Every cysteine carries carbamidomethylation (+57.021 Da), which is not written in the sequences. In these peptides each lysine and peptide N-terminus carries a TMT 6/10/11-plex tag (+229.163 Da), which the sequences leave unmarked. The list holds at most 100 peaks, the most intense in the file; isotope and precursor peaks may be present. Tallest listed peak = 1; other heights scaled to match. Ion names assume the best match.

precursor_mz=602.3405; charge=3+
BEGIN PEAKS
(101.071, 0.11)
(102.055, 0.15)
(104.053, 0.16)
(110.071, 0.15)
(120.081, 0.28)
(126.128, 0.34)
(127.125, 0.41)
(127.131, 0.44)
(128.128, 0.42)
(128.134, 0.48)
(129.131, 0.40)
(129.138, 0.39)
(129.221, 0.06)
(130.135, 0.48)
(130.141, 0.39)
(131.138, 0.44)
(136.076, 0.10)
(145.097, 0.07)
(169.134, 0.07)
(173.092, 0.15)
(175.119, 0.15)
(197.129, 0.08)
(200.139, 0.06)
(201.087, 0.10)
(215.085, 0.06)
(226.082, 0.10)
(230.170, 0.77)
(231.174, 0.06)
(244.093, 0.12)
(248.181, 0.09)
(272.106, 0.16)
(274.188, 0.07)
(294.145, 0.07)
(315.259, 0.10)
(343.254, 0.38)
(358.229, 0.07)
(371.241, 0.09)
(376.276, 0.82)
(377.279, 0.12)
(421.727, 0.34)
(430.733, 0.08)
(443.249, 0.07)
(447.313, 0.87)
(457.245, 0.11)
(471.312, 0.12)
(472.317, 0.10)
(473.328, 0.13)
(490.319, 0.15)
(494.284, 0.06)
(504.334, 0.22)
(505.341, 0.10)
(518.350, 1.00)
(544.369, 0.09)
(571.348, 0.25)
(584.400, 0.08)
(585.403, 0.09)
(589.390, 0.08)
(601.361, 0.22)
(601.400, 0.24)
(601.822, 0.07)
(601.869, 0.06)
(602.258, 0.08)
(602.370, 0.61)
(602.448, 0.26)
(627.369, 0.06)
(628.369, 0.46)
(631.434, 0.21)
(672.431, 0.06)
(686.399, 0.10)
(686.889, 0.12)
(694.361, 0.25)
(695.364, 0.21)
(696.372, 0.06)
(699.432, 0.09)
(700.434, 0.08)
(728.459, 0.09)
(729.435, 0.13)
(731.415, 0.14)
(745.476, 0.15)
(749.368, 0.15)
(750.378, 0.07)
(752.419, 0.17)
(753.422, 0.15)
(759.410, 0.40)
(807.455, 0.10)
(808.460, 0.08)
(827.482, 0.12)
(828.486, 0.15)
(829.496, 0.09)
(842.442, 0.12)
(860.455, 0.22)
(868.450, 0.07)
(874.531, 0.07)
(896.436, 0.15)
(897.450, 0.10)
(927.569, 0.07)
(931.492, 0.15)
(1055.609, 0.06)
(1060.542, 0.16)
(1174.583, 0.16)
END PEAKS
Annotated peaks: 102.055 Imm-E; 104.053 Imm-M; 126.128 tag reporter; 127.125 tag reporter; 127.131 tag reporter; 128.128 tag reporter; 128.134 tag reporter; 129.131 tag reporter; 129.138 tag reporter; 130.135 tag reporter; 130.141 tag reporter; 131.138 tag reporter; 145.097 int TA-CO; 173.092 int TA; 201.087 int AE; 226.082 int EN-H2O; 230.170 tag ion; 231.174 tag ion iso1; 244.093 int EN; 315.259 a1; 343.254 b1; 376.276 y1; 377.279 y1 iso1; 447.313 y2; 518.350 y3; 571.348 b3; 628.369 b4; 631.434 y4; 731.415 a5; 745.476 y5; 759.410 b5; 842.442 b6-H2O; 860.455 b6; 931.492 b7; 1060.542 b8; 1174.583 b9
Leading candidate: LPMGMTAENLAAK
Certainty: 99%
Next best: none in contention
Share of listed intensity explained: 59%
Cleavages seen: 11 of 12
Protein match: 3-ketoacyl-CoA thiolase, mitochondrial (Acaa2, P13437)
Position in protein: 159-171
Species: Rattus norvegicus
Residues whose order the peaks leave open: P2-M3

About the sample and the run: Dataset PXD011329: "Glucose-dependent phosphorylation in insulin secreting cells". Source species: Rattus norvegicus. The study asks how glucose stimulation changes protein phosphorylation and kinase activity over time in insulin-secreting rat beta-cells. INS-1E cells were exposed to high glucose (16.7 mM) or kept at low glucose (2.5 mM) for 5, 30 and 60 min. Samples were TMT10plex-multiplexed, so each run holds several conditions, and both phospho-enriched and non-enriched fractions were analysed. Experimental condition: strain: INS-1E; material: cell lysate; medium: Krebs-Ringer bicarbonate HEPES buffer; multiplexed conditions: high glucose 16.7 mM and low glucose 2.5 mM at 5, 30 and 60 min. Peptides were generated by digestion with trypsin. For these measurements the instrument was LTQ Orbitrap Elite.